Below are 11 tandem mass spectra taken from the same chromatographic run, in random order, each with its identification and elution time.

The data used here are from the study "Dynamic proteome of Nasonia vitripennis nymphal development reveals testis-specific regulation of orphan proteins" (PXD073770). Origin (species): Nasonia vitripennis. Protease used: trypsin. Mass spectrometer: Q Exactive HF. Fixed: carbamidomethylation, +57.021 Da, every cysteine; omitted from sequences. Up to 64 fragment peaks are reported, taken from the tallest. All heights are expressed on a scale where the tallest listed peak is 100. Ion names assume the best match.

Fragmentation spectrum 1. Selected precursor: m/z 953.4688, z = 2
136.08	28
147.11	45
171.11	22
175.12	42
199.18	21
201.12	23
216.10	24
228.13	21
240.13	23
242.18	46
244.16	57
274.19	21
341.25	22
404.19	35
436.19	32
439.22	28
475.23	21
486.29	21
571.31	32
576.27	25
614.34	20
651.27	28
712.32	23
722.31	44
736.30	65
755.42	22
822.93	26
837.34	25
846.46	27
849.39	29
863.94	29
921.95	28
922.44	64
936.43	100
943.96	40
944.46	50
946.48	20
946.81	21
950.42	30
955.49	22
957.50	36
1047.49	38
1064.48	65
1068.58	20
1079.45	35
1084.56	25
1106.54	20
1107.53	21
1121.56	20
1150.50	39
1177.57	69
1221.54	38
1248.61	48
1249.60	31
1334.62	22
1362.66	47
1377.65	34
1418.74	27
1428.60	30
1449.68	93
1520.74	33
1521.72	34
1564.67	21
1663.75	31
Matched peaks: 147.11 [y1 +K], 244.16 [y2 +P], 404.19 [y3 +C], 475.23 [y4 +A], 576.27 [y5 +T], 736.30 [y6 +C], 849.39 [y7 +I], 936.43 [y8 +S], 1064.48 [y9 +Q], 1177.57 [y10 +L], 1248.61 [y11 +A], 1362.66 [y12 +N], 1449.68 [y13 +S], 1520.74 [y14 +A], 171.11 [b2 +GL], 228.13 [b3 +G], 439.22 [b6-H2O], 712.32 [b9-NH3], 944.46 [precursor-H2O++], 201.12 [int(SI)], 216.10 [int(QS)]
Peptide candidates: {"GLGSAASNALQSICTACPK": 0.90}
Elution time: 64.9 minutes

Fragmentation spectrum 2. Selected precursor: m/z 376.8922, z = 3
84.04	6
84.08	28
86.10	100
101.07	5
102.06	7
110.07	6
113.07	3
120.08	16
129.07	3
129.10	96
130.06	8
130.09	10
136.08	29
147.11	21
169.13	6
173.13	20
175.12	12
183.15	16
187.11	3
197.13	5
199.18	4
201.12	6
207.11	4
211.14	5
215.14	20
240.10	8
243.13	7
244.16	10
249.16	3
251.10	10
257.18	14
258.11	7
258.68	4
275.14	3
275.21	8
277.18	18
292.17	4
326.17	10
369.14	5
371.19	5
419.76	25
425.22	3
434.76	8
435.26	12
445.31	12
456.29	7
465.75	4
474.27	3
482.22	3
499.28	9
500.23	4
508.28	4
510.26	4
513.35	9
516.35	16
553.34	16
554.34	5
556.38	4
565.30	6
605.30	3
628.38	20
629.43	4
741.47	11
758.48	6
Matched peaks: 147.11 [y1 +K], 275.21 [y2 +K], 445.31 [y4 +GL], 516.35 [y5 +A], 258.68 [y5++], 629.43 [y6 +I], 758.48 [y7 +E], 243.13 [b2 +LE], 371.19 [b3 +Q], 500.23 [b4 +E], 129.10 [y1-H2O], 130.09 [y1-NH3], 434.76 [y8-H2O++], 435.26 [y8-NH3++], 499.28 [y9-H2O++], 482.22 [b4-H2O], 215.14 [a2], 84.04 [immonium E-H2O], 84.08 [immonium K-NH3], 86.10 [immonium L/I], 101.07 [immonium Q], 102.06 [immonium E]
Peptide candidates: {"LEQEIAGLKK": 0.99}
Elution time: 27.2 minutes

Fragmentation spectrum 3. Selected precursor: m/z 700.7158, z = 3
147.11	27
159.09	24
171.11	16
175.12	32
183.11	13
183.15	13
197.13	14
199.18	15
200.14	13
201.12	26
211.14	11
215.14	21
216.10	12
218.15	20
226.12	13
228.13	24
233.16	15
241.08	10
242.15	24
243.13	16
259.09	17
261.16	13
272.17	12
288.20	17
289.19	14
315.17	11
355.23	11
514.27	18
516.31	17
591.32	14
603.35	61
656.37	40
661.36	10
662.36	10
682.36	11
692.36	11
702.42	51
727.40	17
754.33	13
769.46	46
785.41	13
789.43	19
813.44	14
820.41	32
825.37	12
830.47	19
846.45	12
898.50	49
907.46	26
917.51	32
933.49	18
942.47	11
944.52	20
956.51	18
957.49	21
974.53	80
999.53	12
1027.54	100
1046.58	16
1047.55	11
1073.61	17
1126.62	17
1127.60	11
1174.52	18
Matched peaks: 147.11 [y1 +K], 218.15 [y2 +A], 289.19 [y3 +A], 516.31 [y5 +NL], 603.35 [y6 +S], 702.42 [y7 +V], 830.47 [y8 +Q], 917.51 [y9 +S], 974.53 [y10 +G], 1073.61 [y11 +V], 656.37 [b6], 769.46 [b7 +L], 898.50 [b8 +E], 1027.54 [b9 +E], 514.27 [b9++], 1126.62 [b10 +V], 200.14 [y2-H2O], 201.12 [y2-NH3], 813.44 [y8-NH3], 956.51 [y10-H2O], 957.49 [y10-NH3], 933.49 [b18-NH3++], 197.13 [int(TL-H2O)], 215.14 [int(TL)], 216.10 [int(SQ)], 228.13 [int(QV)], 241.08 [int(EE-H2O)], 243.13 [int(LE)], 259.09 [int(EE)], 315.17 [int(SQV)]
Peptide candidates: {"VREGTLLEEVGSQVSNLAAK": 0.99}
Elution time: 77.3 minutes

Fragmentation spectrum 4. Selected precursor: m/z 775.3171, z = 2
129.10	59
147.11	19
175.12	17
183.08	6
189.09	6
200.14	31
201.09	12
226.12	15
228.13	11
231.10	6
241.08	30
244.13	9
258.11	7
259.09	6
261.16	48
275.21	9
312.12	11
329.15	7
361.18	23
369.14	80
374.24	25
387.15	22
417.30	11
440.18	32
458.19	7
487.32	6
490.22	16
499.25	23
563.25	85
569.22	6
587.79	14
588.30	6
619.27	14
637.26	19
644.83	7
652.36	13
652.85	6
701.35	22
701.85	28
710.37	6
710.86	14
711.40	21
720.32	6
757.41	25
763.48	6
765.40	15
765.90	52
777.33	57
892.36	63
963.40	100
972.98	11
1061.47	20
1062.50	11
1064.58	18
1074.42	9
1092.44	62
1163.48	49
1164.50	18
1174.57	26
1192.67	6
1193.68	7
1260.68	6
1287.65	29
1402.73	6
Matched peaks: 175.12 [y1 +R], 361.18 [y3 +GE], 490.22 [y4 +E], 619.27 [y5 +E], 720.32 [y6 +T], 777.33 [y7 +G], 892.36 [y8 +D], 963.40 [y9 +A], 1092.44 [y10 +E], 1163.48 [y11 +A], 259.09 [b2 +EE], 387.15 [b3 +Q], 458.19 [b4 +A], 637.26 [y12-H2O++], 241.08 [b2-H2O], 369.14 [b3-H2O], 440.18 [b4-H2O], 569.22 [b5-H2O], 231.10 [a2], 183.08 [int(AE-H2O)], 201.09 [int(AE)], 258.11 [int(EQ)], 329.15 [int(EQA)]
Peptide candidates: {"EEQAEADGTEEGER": 0.99}
Elution time: 13.7 minutes

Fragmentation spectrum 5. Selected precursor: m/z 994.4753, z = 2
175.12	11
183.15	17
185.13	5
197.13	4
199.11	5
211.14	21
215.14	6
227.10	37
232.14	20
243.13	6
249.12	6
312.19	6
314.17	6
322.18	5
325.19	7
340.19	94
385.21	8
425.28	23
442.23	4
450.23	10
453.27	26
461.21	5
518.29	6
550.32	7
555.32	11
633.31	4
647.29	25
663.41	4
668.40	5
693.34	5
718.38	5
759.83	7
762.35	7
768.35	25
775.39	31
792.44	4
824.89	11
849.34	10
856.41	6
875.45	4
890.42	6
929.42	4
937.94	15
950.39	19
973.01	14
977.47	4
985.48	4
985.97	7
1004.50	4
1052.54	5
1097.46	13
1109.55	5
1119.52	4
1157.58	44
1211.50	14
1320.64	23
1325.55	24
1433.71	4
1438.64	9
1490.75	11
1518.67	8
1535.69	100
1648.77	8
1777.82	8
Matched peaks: 175.12 [y1 +R], 232.14 [y2 +G], 461.21 [y4 +ND], 647.29 [y5 +W], 849.34 [y7 +SD], 950.39 [y8 +T], 1097.46 [y9 +F], 1211.50 [y10 +N], 1325.55 [y11 +N], 1438.64 [y12 +I], 1535.69 [y13 +P], 768.35 [y13++], 1648.77 [y14 +L], 824.89 [y14++], 1777.82 [y15 +E], 937.94 [y16++ +P], 211.14 [b2 +IP], 340.19 [b3 +E], 453.27 [b4 +L], 550.32 [b5 +P], 663.41 [b6 +I], 1518.67 [y13-NH3], 759.83 [y13-NH3++], 929.42 [y16-NH3++], 322.18 [b3-H2O], 183.15 [a2], 312.19 [a3], 425.28 [a4], 985.48 [precursor-H2O++], 985.97 [precursor-NH3++], 199.11 [int(PE-CO)], 215.14 [int(EL-CO)], 227.10 [int(PE)], 243.13 [int(EL)], 249.12 [int(FT)], 325.19 [int(PIN)]
Peptide candidates: {"IPELPINNFTSDWNDGR": 0.99}
Likely also present: AIAELGIYPAVDPLDSTSR [z=2] - 185.13 [b2], 385.21 [b4], 450.23 [y4], 555.32 [b6], 668.40 [b7], 775.39 [y7], 890.42 [y8], 1157.58 [y11], 1320.64 [y12], 1490.75 [y14]
Elution time: 82.7 minutes

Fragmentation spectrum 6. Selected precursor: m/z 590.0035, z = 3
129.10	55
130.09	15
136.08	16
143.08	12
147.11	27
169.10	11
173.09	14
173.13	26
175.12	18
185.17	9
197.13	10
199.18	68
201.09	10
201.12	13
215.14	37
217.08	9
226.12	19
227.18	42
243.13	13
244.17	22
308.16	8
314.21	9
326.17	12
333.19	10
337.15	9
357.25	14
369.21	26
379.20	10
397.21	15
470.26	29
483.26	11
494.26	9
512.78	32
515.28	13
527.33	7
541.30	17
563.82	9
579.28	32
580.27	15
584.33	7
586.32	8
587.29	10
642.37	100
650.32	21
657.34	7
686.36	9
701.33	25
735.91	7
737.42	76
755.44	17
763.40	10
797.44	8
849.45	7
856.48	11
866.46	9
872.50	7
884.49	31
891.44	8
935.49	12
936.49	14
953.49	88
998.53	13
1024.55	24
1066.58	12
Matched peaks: 147.11 [y1 +K], 357.25 [y3 +PL], 527.33 [b5], 642.37 [b6 +D], 755.44 [b7 +I], 884.49 [b8 +E], 998.53 [b9 +N], 563.82 [b10++ +K], 129.10 [y1-H2O], 130.09 [y1-NH3], 797.44 [y15-H2O++], 737.42 [b7-H2O], 369.21 [b7-H2O++], 866.46 [b8-H2O], 584.33 [precursor-NH3+++]
Peptide candidates: {"RLSVADIENKPSTPLK": 0.99}
Elution time: 39.5 minutes

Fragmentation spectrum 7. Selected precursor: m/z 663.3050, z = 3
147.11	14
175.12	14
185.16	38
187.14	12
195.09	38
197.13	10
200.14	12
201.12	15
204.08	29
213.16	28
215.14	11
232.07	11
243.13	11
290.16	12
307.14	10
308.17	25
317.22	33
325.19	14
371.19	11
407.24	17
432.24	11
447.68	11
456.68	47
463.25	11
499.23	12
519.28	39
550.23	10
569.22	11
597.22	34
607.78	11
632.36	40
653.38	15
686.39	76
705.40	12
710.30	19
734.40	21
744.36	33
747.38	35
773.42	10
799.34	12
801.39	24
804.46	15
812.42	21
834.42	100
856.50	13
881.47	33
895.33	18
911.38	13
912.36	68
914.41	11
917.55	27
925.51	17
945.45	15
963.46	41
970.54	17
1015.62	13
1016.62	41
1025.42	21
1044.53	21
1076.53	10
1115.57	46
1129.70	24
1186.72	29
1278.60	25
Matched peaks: 147.11 [y1 +K], 317.22 [y3 +GL], 432.24 [y4 +D], 519.28 [y5 +S], 632.36 [y6 +L], 747.38 [y7 +D], 834.42 [y8 +S], 963.46 [y9 +E], 1278.60 [y12 +SDL], 232.07 [b2 +CA], 597.22 [b5 +NNH], 710.30 [b6 +I], 912.36 [b8 +SD], 456.68 [b8++], 308.17 [y6-NH3++], 945.45 [y9-H2O], 895.33 [b8-NH3], 447.68 [b8-H2O++], 204.08 [a2], 569.22 [a5], 201.12 [int(IS)], 215.14 [int(LE-CO)], 243.13 [int(LE)]
Peptide candidates: {"CANNHISDLESDLSDGLK": 0.99}
Elution time: 62.5 minutes

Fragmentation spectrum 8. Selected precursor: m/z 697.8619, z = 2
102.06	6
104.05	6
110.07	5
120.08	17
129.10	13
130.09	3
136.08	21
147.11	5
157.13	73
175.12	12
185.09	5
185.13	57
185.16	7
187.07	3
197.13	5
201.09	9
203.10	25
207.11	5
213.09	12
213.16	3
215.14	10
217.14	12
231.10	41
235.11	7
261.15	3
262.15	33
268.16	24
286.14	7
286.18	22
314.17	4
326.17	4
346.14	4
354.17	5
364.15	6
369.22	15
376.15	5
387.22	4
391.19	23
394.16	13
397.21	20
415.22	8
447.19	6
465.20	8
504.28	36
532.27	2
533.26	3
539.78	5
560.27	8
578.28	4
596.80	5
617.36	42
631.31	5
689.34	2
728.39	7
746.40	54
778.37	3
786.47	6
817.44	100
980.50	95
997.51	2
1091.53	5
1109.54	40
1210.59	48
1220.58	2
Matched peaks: 175.12 [y1 +R], 262.15 [y2 +S], 391.19 [y3 +E], 504.28 [y4 +I], 617.36 [y5 +I], 746.40 [y6 +E], 817.44 [y7 +A], 980.50 [y8 +Y], 1109.54 [y9 +E], 1210.59 [y10 +T], 185.13 [b2 +AL], 286.18 [b3 +T], 415.22 [b4 +E], 578.28 [b5 +Y], 778.37 [b7 +AE], 728.39 [y6-H2O], 1091.53 [y9-H2O], 596.80 [y10-H2O++], 268.16 [b3-H2O], 397.21 [b4-H2O], 560.27 [b5-H2O], 631.31 [b6-H2O], 157.13 [a2], 387.22 [a4], 197.13 [int(LT-H2O)], 201.09 [int(AE)], 203.10 [int(TE-CO)], 207.11 [int(YA-CO)], 213.09 [int(TE-H2O)], 215.14 [int(LT)], 231.10 [int(TE)], 235.11 [int(YA)], 314.17 [int(AEI)], 346.14 [int(EYA-H2O)], 364.15 [int(EYA)], 376.15 [int(TEY-H2O)], 394.16 [int(TEY)], 465.20 [int(TEYA)], 102.06 [immonium E], 136.08 [immonium Y]
Peptide candidates: {"ALTEYAEIIESR": 0.99}
Elution time: 68.8 minutes

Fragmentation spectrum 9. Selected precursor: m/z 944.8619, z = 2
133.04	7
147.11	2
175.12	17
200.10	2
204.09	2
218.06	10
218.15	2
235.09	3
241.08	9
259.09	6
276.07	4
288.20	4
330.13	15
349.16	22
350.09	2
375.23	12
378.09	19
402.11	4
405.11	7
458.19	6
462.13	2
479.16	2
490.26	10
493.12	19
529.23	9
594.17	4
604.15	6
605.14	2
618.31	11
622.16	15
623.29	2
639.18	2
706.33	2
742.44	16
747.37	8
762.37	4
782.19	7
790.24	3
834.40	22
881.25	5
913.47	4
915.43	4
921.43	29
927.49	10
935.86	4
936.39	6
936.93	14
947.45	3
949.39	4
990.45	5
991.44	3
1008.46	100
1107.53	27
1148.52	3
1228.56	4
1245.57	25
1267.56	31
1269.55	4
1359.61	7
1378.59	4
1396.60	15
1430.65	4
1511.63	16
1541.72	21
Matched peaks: 175.12 [y1 +R], 288.20 [y2 +L], 375.23 [y3 +S], 490.26 [y4 +D], 618.31 [y5 +Q], 747.37 [y6 +E], 834.40 [y7 +S], 921.43 [y8 +S], 1008.46 [y9 +S], 1107.53 [y10 +V], 1267.56 [y11 +C], 1396.60 [y12 +E], 1511.63 [y13 +D], 218.06 [b2 +CG], 378.09 [b3 +C], 493.12 [b4 +D], 622.16 [b5 +E], 782.19 [b6 +C], 881.25 [b7 +V], 990.45 [y9-H2O], 991.44 [y9-NH3], 1378.59 [y12-H2O], 604.15 [b5-H2O], 133.04 [a1], 350.09 [a3], 594.17 [a5], 935.86 [precursor-H2O++], 276.07 [int(CD)], 405.11 [int(CDE)], 462.13 [int(GCDE)]
Peptide candidates: {"CGCDECVSSSEQDSLR": 0.99}
Elution time: 29.4 minutes

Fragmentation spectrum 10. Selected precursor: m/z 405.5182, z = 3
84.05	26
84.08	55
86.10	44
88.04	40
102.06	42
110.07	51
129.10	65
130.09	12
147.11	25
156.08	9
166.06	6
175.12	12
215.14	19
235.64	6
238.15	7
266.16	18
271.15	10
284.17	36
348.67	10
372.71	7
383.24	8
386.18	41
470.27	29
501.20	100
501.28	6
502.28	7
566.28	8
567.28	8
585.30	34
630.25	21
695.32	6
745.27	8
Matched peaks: 147.11 [y1 +K], 284.17 [y2 +H], 383.24 [y3 +V], 470.27 [y4 +S], 235.64 [y4++], 585.30 [y5 +D], 271.15 [b2 +RN], 386.18 [b3 +D], 501.20 [b4 +D], 630.25 [b5 +E], 745.27 [b6 +D], 129.10 [y1-H2O], 130.09 [y1-NH3], 266.16 [y2-H2O], 567.28 [y5-H2O], 348.67 [y6-H2O++], 84.05 [immonium E-H2O], 84.08 [immonium K-NH3], 88.04 [immonium D], 102.06 [immonium E], 110.07 [immonium H]
Peptide candidates: {"RNDDEDSVHK": 0.99}
Elution time: 4.0 minutes

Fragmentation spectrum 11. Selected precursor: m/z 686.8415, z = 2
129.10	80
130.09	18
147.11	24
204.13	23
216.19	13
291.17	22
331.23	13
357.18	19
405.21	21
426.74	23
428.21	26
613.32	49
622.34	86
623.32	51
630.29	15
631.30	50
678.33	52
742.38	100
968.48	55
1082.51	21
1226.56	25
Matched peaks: 147.11 [y1 +K], 204.13 [y2 +G], 291.17 [y3 +S], 405.21 [y4 +N], 631.30 [y6 +PE], 630.29 [y11++], 1082.51 [b9], 1226.56 [b11 +SG], 129.10 [y1-H2O], 130.09 [y1-NH3]
Peptide candidates: {"LVREDEPENSGK": 0.99}
Elution time: 12.3 minutes